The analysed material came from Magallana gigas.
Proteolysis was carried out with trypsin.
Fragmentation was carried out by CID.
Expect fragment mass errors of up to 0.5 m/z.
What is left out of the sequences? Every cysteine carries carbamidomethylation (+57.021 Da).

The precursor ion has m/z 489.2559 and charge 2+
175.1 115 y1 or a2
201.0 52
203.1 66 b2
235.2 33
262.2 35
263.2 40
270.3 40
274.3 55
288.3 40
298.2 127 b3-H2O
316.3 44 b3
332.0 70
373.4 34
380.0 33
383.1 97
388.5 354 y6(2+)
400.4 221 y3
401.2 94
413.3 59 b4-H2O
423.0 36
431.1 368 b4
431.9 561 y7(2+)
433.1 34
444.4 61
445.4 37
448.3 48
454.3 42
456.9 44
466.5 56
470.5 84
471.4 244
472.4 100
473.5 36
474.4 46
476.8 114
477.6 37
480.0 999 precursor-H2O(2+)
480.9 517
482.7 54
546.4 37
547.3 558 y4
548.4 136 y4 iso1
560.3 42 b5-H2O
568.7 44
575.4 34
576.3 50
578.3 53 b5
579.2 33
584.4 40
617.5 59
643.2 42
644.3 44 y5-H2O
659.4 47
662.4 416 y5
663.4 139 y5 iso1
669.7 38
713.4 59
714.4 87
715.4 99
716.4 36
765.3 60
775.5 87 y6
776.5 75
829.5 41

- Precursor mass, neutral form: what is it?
  Result 976.497 Da; calc: (m/z − 1.00728) × 2.

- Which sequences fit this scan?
  DSLDFPKR
Estimated confidence: secure, 99%